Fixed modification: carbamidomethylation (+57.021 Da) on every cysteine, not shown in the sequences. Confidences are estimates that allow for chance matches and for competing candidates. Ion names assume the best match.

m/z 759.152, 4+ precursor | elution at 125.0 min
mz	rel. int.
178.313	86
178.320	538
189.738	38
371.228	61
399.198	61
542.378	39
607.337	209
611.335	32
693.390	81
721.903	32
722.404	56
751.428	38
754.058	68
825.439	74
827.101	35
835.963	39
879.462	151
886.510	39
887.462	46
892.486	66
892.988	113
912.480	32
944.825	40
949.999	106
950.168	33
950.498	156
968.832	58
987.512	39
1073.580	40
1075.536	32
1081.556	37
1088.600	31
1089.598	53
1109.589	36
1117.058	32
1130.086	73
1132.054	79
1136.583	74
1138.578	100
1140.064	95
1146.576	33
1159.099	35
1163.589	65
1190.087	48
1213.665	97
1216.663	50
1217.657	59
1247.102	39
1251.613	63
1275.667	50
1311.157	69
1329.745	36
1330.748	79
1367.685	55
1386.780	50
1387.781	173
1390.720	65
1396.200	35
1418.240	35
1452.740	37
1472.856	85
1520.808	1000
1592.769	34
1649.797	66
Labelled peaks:
internal-ELK: 371.228
b4: 399.198
z5: 542.378
z13++: 693.390
z14++: 721.903
z14++ isotope: 722.404
y23+++: 827.101
z17++: 892.486
z17++ isotope: 892.988
z27+++: 944.825
z18++: 949.999
y27+++: 950.168
z18++ isotope: 950.498
c28+++: 968.832
z28+++: 987.512
z21++: 1130.086
c11: 1136.583
c24++: 1247.102
c12: 1251.613
c25++: 1311.157
y12: 1330.748
c26++: 1367.685
z13+H: 1386.780
c27++: 1396.200
c28++: 1452.740
c15: 1592.769
c16: 1649.797
First choice: GQNVGVFGVNFDNVQGAELKEASDKLGIK
Estimated probability: 90%
Mods: none; Share of listed intensity explained: 31%; Bonds covered: 15 of 28; Stretches of unproven order: N3-V4, G5-V6, F7-G8, V9-F11, N13-Q15, E18-D24

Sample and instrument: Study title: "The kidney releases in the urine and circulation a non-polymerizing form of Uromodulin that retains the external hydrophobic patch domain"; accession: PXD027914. Recorded for this sample: organism: Homo sapiens; method: Orbitrap Fusion Lumos, trypsin digest, EThcD. Protease: trypsin. Fragmentation technique: EThcD.